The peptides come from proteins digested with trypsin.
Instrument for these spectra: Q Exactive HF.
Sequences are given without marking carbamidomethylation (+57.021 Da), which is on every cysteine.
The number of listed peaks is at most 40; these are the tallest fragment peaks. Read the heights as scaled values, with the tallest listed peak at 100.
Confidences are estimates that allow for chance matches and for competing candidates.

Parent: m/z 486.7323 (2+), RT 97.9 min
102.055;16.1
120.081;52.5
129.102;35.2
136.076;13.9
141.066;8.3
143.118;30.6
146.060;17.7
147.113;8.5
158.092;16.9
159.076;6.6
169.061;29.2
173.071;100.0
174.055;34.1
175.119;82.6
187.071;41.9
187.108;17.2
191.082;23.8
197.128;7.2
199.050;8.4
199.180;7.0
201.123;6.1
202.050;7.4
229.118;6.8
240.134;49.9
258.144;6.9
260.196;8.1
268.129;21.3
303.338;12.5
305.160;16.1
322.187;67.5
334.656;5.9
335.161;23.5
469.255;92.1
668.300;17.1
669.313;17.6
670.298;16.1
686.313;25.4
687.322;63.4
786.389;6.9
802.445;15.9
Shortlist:
#1 EGVW(+31.99)FFR (90%)
PTMs: dioxidation on W4; Monoisotopic mass: 971.4501 Da; Source protein: Sushi domain-containing protein (M1TA67); Residues: 37-43; Taxon: Stylophora pistillata; Order not fixed by the main ion series: E1-G2
Peak labels:
102.055;16.1 a1+
120.081;52.5 F immonium
129.102;35.2 ?
136.076;13.9 ?
141.066;8.3 ?
143.118;30.6 ?
146.060;17.7 ?
147.113;8.5 ?
158.092;16.9 y1-NH3+
159.076;6.6 a2+
169.061;29.2 b2-H2O+
173.071;100.0 ?
174.055;34.1 ?
175.119;82.6 y1+
187.071;41.9 b2+
187.108;17.2 ?
191.082;23.8 ?
197.128;7.2 ?
199.050;8.4 ?
199.180;7.0 ?
201.123;6.1 ?
202.050;7.4 ?
229.118;6.8 ?
240.134;49.9 ?
258.144;6.9 a3+
260.196;8.1 ?
268.129;21.3 b3-H2O+
303.338;12.5 ?
305.160;16.1 y2-NH3+
322.187;67.5 y2+
334.656;5.9 ?
335.161;23.5 ?
469.255;92.1 y3+
668.300;17.1 ?
669.313;17.6 y4-H2O+
670.298;16.1 y4-NH3+
686.313;25.4 ?
687.322;63.4 y4+
786.389;6.9 y5+
802.445;15.9 ?